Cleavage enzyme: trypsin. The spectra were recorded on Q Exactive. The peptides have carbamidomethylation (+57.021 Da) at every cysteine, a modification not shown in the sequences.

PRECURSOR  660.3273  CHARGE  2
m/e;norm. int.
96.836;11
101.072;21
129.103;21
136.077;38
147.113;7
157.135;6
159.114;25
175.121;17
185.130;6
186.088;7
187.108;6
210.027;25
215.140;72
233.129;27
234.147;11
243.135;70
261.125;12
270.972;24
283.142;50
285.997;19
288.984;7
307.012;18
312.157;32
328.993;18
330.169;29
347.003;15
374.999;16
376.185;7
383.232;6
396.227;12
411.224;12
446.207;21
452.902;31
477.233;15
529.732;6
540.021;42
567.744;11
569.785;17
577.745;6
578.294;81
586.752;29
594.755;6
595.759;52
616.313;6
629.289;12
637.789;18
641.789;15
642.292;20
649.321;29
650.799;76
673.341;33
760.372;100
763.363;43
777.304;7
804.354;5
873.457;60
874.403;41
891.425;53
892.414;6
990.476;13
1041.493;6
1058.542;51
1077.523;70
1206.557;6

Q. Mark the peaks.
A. 147.113 y1 | 234.147 y2 | 477.233 y4 | 649.321 y6 | 763.363 y7 | 891.425 y8 | 446.207 y8(2+) | 990.476 y9 | 1077.523 y10 | 1206.557 y11 | 243.135 b2 | 330.169 b3 | 129.103 y1-H2O | 874.403 y8-NH3 | 312.157 b3-H2O | 411.224 b4-H2O | 215.140 a2 | 101.072 imm Q

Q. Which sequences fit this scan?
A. LESVQNATDQSK (firm)

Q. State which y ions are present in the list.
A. y1, y2, y4, y6, y7, y8, y9, y10 and y11.

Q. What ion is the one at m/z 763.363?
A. The peak at m/z 763.363 belongs to y7, i.e. the last 7 residues (NATDQSK), charge 1+.

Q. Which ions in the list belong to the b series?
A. b2 and b3.